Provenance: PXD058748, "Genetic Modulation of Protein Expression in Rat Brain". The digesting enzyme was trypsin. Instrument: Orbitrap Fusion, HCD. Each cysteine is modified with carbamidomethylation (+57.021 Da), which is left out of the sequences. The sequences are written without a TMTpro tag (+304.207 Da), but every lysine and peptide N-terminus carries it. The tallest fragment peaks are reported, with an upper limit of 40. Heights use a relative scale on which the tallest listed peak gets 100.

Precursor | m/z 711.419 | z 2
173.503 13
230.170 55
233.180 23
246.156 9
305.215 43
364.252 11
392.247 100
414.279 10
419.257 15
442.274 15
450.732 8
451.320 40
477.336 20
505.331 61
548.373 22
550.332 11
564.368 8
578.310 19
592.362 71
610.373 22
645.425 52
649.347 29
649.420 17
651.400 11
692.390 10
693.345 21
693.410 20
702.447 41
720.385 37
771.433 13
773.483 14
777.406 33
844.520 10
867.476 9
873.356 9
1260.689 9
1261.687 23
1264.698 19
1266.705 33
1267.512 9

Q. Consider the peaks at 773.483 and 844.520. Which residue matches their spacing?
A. The interval measures 71.037 and matches alanine (A), residue mass 71.037.

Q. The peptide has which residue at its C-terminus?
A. K = lysine.

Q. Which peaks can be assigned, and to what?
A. 451.320 y1 +K, 548.373 y2 +P, 645.425 y3 +P, 702.447 y4 +G, 773.483 y5 +A, 844.520 y6 +A, 578.310 b3 +GSE, 649.347 b4 +A, 720.385 b5 +A, 777.406 b6 +G, 692.390 a5, 305.215 tag ion

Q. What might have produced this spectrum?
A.
1. GSEAAGPPK (probable, 90%)